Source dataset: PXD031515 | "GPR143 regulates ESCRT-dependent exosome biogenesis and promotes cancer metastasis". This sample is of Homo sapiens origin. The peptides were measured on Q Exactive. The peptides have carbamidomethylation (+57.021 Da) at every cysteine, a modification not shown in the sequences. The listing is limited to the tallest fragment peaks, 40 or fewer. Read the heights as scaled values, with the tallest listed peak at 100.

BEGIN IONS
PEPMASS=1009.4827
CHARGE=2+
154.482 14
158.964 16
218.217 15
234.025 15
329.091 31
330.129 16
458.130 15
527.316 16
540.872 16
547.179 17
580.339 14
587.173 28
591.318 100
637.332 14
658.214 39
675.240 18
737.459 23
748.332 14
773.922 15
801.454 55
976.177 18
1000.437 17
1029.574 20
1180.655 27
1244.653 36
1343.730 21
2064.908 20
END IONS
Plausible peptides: none found
Precursor neutral mass: 2016.951 Da